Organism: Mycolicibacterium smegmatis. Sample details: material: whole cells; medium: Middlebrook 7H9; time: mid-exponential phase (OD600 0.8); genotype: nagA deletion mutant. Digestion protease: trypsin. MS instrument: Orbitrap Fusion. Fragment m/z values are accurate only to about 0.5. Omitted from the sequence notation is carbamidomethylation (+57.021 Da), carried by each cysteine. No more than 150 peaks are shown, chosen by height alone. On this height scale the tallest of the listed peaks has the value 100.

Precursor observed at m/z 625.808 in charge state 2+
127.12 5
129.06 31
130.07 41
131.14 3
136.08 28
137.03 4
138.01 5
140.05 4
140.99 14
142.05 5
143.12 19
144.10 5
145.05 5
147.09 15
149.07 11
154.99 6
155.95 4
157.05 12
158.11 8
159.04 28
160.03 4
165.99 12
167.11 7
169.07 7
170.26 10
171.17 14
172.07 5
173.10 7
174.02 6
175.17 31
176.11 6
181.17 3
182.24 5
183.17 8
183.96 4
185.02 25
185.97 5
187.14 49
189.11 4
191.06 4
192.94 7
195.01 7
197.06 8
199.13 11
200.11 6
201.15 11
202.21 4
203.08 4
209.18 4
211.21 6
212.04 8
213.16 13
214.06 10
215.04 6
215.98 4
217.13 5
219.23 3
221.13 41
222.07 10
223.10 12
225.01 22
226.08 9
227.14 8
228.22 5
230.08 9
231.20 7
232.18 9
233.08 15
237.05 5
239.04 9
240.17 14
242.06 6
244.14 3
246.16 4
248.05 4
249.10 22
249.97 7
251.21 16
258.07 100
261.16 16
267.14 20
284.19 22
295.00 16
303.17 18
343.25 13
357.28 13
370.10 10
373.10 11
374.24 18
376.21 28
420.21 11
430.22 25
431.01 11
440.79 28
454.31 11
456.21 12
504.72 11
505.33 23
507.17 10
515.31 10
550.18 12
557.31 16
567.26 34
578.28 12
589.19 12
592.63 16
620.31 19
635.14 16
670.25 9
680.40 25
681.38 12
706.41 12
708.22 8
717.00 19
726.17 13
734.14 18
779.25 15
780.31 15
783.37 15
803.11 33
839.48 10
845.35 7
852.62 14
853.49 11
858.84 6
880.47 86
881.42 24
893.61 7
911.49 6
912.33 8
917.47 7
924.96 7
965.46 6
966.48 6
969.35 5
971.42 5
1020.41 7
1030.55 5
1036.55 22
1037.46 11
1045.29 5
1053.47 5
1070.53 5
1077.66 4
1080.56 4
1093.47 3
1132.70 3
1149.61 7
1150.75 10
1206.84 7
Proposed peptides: {"ADALPYDMAGVK": "99%"}
Mods: none | Calculated monoisotopic mass: 1249.6013 Da | Explained intensity: 28% | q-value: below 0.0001 | Organism: Mycolicibacterium smegmatis | Observed mass: 1249.601 Da | Residues whose order the peaks leave open: A1-D2
Peak identities: 147.09 is y(1); 246.16 is y(2); 303.17 is y(3); 374.24 is y(4); 505.33 is y(5); 620.31 is y(6); 783.37 is y(7); 880.47 is y(8); 440.79 is y(8)^2+; 187.14 is b(2); 258.07 is b(3); 129.06 is y(1)-H2O; 357.28 is y(4)-NH3; 169.07 is b(2)-H2O; 240.17 is b(3)-H2O; 159.04 is a(2); 230.08 is a(3); 343.25 is a(4); 136.08 is Y immonium; 881.42 is y(8) iso1